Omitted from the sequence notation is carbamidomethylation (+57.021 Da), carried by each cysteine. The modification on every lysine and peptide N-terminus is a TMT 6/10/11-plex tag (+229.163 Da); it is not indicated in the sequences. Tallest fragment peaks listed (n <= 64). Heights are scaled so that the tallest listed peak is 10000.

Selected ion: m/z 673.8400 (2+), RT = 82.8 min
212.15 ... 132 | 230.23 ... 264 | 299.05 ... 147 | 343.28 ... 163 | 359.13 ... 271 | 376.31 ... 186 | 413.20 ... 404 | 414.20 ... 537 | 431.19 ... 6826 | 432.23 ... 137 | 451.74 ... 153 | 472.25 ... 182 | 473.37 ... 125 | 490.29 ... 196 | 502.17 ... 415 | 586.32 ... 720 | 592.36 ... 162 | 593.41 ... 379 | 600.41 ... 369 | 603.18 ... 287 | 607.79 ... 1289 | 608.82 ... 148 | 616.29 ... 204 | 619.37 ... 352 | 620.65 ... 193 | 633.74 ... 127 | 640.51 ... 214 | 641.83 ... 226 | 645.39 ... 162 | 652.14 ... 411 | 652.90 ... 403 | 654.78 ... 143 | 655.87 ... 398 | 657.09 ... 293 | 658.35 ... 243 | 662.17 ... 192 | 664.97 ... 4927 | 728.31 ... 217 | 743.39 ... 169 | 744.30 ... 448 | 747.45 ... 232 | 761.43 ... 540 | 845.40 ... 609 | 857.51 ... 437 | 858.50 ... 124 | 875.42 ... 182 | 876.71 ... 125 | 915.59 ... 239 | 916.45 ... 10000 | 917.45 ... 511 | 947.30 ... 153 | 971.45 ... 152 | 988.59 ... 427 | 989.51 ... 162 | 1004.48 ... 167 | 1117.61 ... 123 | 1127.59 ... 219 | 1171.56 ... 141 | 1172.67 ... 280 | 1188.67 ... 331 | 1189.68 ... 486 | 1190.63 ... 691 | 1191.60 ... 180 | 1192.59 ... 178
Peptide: AVSEQTAPNSN [0.99]
Modified residues: only the fixed ones; Elemental formula: C52[13C]4H92N15[15N]O22; Monoisotopic mass: 1345.6677 Da; Mass error: -1.6 ppm; Cleavages seen: 6 of 10; Observed mass: 1345.665 Da; Order not fixed by the main ion series: A1-E4, P8-N9
Fragment matches: 431.19 [y4], 502.17 [y5 +A], 603.18 [y6 +T], 616.29 [b4], 744.30 [b5 +Q], 845.40 [b6 +T], 916.45 [b7 +A], 1127.59 [b9 +PN], 607.79 [b10++ +S], 413.20 [y4-H2O], 414.20 [y4-NH3], 664.97 [precursor-H2O++], 432.23 [y4 isotope], 917.45 [b7 isotope]

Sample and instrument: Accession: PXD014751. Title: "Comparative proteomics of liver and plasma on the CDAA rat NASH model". Sample origin: Rattus norvegicus. Sample details: strain: Han Wistar (RjHan:WI); time: 12 weeks on diet; diet: CDAA and CSAA animals mixed in one TMT plex. enzyme=trypsin. Spectra from Orbitrap Fusion Lumos, fragmentation method CID. Fragment m/z values are accurate only to about 0.5.